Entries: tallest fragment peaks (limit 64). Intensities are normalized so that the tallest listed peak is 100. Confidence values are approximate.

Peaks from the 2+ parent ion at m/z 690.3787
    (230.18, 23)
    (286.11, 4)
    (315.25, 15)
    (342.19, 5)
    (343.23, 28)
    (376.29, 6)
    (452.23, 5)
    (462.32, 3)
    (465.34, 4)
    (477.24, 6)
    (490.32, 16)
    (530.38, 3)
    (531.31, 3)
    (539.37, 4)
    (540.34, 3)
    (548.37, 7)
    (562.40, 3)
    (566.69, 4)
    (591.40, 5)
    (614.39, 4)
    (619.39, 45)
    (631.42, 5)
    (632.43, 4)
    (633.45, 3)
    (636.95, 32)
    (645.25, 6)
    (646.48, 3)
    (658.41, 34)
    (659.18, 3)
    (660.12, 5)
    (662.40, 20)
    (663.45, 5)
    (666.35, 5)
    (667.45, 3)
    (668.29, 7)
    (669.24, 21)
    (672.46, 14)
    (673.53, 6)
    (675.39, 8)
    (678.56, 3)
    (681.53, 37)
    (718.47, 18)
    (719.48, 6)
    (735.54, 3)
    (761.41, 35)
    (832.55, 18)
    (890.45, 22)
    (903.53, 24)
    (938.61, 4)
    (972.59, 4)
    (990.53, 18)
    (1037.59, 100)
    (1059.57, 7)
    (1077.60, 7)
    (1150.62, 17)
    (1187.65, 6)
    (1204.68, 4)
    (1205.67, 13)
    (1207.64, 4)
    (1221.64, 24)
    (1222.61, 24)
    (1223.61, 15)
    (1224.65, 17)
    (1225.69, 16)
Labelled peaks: y4 at 477.24, y5 at 548.37, y6 at 662.40, y7 at 761.41, y8 at 890.45, y9 at 1037.59, b1 at 343.23, b2 at 490.32, b3 at 619.39, b4 at 718.47, b5 at 832.55, b6 at 903.53, b7 at 990.53, b8 at 1077.60, b9 at 1205.67, y2-NH3 at 286.11, y5-H2O at 530.38, y5-NH3 at 531.31, y6-NH3 at 645.25, b7-H2O at 972.59, b8-H2O at 1059.57, b9-H2O at 1187.65, a1 at 315.25, a2 at 462.32, a3 at 591.40, precursor-H2O++ at 681.53, y6 isotope at 663.45, b4 isotope at 719.48
Peptide matches:
* [TMT6plex]-IFEVNASSQR | 0.99
PTMs: a TMT 6/10/11-plex tag on the N-terminus; Calculated monoisotopic mass: 1378.7408 Da; Precursor mass error: +1.5 ppm; Share of listed intensity explained: 58%; Backbone bonds with an ion: 9 of 9; From protein: ATPase family AAA domain-containing protein 5 (ATAD5, Q96QE3); Protein positions: 1153-1162

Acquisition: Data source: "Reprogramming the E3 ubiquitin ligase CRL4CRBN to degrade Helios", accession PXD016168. The sample analysed here came from Homo sapiens. The sample: run type: fraction series; strain: Jurkat; material: cells; health: T-cell acute lymphoblastic leukemia cell line; time: 4 hours; tmt channels: vehicle (DMSO) x3, ALV1 1 µM, ALV2 1 µM; fraction: 7. Protease used: trypsin. The measurements used Orbitrap Fusion Lumos as the mass spectrometer and CID for fragmentation. Low-resolution MS/MS; allow 0.5 m/z on fragment masses.